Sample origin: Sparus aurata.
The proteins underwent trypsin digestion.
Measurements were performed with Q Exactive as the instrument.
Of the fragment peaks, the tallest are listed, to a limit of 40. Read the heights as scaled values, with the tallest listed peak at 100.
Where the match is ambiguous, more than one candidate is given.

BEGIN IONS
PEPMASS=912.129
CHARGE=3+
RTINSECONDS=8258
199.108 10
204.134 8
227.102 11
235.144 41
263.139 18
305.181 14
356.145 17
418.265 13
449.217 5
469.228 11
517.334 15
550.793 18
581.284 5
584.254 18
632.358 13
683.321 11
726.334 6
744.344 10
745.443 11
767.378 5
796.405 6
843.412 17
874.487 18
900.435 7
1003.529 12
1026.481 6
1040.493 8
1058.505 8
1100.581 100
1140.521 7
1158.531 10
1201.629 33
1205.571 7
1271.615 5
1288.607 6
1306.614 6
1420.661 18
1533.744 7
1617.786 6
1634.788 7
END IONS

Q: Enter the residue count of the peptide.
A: Residue count: 25.

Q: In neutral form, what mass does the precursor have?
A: Multiplying (m/z − 1.00728) by 3 gives a neutral mass of 2733.365 Da.

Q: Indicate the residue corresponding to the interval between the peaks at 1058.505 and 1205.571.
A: The residue mass of phenylalanine (F) is 147.068, which matches the gap of 147.066.

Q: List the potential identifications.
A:
* YVWASHVGGTFTNITPEEIDVLTGK, 99%

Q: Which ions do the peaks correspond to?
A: internal-TP 199.11; y2 204.13; internal-PE 227.10; a2 235.14; b2 263.14; y3 305.18; internal-PEE 356.15; y4 418.27; b3 449.22; internal-PEEI 469.23; y5 517.33; y10^2 550.79; internal-PEEID 584.25; y6 632.36; internal-PEEIDV 683.32; b6-H2O 726.33; b6 744.34; y7 745.44; b14^2 767.38; b7 843.41; y8 874.49; b8 900.44; y9 1003.53; b10-H2O 1040.49; b10 1058.51; y10 1100.58; y11 1201.63; b11 1205.57; b12-H2O 1288.61; b12 1306.61; b13 1420.66; b14 1533.74; b15 1634.79

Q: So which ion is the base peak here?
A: That peak, m/z 1100.581, is y10: the last 10 residues (PEEIDVLTGK), charge 1+.

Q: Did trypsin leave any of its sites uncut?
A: No missed cleavages.

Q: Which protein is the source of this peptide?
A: Profilin (pfn2, A0A671Z4F9), residues 29 to 53.

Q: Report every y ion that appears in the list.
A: y2, y3, y4, y5, y6, y7, y8, y9, y10 and y11.